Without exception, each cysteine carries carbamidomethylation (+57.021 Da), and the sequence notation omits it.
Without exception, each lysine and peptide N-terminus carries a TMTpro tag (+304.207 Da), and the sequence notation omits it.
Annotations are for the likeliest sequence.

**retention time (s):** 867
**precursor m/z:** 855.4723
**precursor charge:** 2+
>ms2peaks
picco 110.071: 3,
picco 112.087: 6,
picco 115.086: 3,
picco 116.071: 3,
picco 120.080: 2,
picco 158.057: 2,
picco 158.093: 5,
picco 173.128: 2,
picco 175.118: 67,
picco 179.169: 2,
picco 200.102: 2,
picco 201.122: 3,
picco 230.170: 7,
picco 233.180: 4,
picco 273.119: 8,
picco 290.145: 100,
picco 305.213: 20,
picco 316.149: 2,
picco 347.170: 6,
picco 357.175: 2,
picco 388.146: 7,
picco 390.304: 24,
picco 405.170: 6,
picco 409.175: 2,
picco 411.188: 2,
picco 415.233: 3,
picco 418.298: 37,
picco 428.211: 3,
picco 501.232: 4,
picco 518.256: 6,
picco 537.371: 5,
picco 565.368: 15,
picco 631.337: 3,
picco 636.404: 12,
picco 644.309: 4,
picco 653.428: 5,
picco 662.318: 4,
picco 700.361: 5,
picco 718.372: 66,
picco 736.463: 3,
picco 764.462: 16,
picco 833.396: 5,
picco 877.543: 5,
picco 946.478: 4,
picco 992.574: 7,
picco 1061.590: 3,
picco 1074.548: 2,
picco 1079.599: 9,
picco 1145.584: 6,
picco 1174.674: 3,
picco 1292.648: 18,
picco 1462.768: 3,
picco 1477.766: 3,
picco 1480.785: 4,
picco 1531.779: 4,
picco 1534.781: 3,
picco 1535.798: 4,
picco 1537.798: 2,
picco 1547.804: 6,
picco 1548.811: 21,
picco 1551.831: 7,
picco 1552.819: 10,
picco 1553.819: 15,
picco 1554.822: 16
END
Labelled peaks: 175.12 (y1 +R); 290.15 (y2 +D); 405.17 (y3 +D); 518.26 (y4 +I); 631.34 (y5 +I); 718.37 (y6 +S); 833.40 (y7 +D); 946.48 (y8 +L); 1074.55 (y9 +Q); 1145.58 (y10 +A); 1292.65 (y11 +F); 418.30 (b1 +I); 565.37 (b2 +F); 636.40 (b3 +A); 764.46 (b4 +Q); 877.54 (b5 +L); 992.57 (b6 +D); 1079.60 (b7 +S); 158.09 (y1-NH3); 273.12 (y2-NH3); 388.15 (y3-NH3); 501.23 (y4-NH3); 700.36 (y6-H2O); 1061.59 (b7-H2O); 1174.67 (b8-H2O); 390.30 (a1); 537.37 (a2); 736.46 (a4); 173.13 (int(SI-CO)); 200.10 (int(AQ)); 201.12 (int(SI)); 316.15 (int(LDS)); 347.17 (int(FAQ)); 357.18 (int(QLD)); 428.21 (int(AQLD)); 112.09 (imm R-NH3); 120.08 (imm F); 305.21 (tag ion)
Interpretation: IFAQLDSIIDDR
How sure: 99%
Formula: C70[13C]7H125N17[15N]2O24
Calculated monoisotopic mass: 1708.9320 Da
Error: -1.2 ppm
Bonds covered: 11 of 11
Residues whose order the peaks leave open: none

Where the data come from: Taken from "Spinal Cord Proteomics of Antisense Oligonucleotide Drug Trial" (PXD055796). The specimen is from Homo sapiens. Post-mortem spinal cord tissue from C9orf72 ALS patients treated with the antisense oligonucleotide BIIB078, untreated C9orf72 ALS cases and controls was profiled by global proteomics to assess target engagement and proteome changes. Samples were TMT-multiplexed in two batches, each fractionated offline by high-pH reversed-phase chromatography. For digestion, trypsin was used. Acquired on Orbitrap Astral with HCD.